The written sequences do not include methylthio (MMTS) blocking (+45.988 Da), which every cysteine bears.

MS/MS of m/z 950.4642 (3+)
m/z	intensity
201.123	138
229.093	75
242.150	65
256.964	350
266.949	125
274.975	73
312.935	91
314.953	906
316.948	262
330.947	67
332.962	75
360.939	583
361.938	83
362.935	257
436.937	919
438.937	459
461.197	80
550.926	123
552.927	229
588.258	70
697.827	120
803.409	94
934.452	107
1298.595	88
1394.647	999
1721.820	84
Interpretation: SLTDGDINNVVDVLPSFEMYNTLHR, 0.60
Ions assigned:
201.123	138	b2
229.093	75	?
242.150	65	?
256.964	350	?
266.949	125	?
274.975	73	?
312.935	91	?
314.953	906	?
316.948	262	?
330.947	67	?
332.962	75	?
360.939	583	?
361.938	83	?
362.935	257	?
436.937	919	?
438.937	459	?
461.197	80	?
550.926	123	?
552.927	229	?
588.258	70	?
697.827	120	y11 2+
803.409	94	y6
934.452	107	y7
1298.595	88	?
1394.647	999	y11
1721.820	84	y14

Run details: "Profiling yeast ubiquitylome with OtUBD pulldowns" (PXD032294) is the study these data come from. Organism of origin: Saccharomyces cerevisiae. Conditions of this sample: material: whole cell lysate, affinity pulldown eluate; medium: YPD; time: mid-exponential phase. Digestion: trypsin. Source instrument: Q Exactive.